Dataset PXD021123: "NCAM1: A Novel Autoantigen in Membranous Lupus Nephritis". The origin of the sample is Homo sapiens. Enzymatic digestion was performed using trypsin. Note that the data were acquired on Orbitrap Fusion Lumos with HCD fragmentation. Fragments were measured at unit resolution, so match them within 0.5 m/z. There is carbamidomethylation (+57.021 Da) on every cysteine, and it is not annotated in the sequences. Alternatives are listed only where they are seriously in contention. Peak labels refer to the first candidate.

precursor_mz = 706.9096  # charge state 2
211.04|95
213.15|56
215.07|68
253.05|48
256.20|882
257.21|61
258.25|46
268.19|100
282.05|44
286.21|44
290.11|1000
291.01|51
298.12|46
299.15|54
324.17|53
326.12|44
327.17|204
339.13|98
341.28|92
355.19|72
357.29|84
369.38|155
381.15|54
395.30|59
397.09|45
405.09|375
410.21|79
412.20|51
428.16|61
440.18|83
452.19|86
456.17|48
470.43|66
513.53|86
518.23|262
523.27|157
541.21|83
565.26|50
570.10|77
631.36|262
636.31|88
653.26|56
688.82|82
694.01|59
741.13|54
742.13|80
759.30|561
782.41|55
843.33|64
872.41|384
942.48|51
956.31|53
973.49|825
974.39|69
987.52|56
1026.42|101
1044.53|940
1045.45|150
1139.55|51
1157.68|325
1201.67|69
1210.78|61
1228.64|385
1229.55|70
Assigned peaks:
290.11	y2 +DR
405.09	y3 +N[+0.9840]
518.23	y4 +I
631.36	y5 +I
759.30	y6 +Q
872.41	y7 +L
973.49	y8 +T
1044.53	y9 +A
1157.68	y10 +L
1228.64	y11 +A
256.20	b3 +AIA
369.38	b4 +L
440.18	b5 +A
541.21	b6 +T
782.41	b8 +LQ
1139.55	y10-H2O
523.27	b6-H2O
636.31	b7-H2O
341.28	a4
412.20	a5
974.39	y8+i
1045.45	y9+i
1229.55	y11+i
Peptide matches:
  AIALATLQIIN[+0.9840]DR (98%)
Calculated monoisotopic mass: 1411.8035 Da; Share of listed intensity explained: 73%; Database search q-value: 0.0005; Protein's organism: Homo sapiens; Precursor neutral mass: 1411.805 Da; Order not shown by the fragments: A1-I2, D12-R13